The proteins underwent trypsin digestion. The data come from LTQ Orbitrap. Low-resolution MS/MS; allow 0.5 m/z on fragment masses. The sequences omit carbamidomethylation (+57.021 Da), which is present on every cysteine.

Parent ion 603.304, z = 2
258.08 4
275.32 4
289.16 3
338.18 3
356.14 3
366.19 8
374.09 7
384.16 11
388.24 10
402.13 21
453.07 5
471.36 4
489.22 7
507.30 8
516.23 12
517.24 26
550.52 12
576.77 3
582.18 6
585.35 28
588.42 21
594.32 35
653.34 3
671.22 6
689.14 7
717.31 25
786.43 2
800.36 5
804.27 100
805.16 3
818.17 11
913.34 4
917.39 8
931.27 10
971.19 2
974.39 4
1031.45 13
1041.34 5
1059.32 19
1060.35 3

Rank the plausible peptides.
SSGGLSEAEIQK - confident

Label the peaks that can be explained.
275.32 is y2, 388.24 is y3, 517.24 is y4, 588.42 is y5, 717.31 is y6, 804.27 is y7, 917.39 is y8, 974.39 is y9, 1031.45 is y10, 516.23 is y10++, 289.16 is b4, 402.13 is b5, 489.22 is b6, 689.14 is b8, 818.17 is b9, 931.27 is b10, 1059.32 is b11, 258.08 is y2-NH3, 786.43 is y7-H2O, 384.16 is b5-H2O, 671.22 is b8-H2O, 800.36 is b9-H2O, 913.34 is b10-H2O, 1041.34 is b11-H2O, 374.09 is a5, 594.32 is p-H2O++, 805.16 is y7 isotope, 1060.35 is b11 isotope

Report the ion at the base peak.
Peak m/z 804.27 -> y7: the last 7 residues (SEAEIQK), charge 1+.

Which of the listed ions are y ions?
y2, y3, y4, y5, y6, y7, y8, y9 and y10.

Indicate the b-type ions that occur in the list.
b4, b5, b6, b8, b9, b10 and b11.

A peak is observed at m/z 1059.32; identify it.
m/z 1059.32: b11, the first 11 residues (SSGGLSEAEIQ), charge 1+.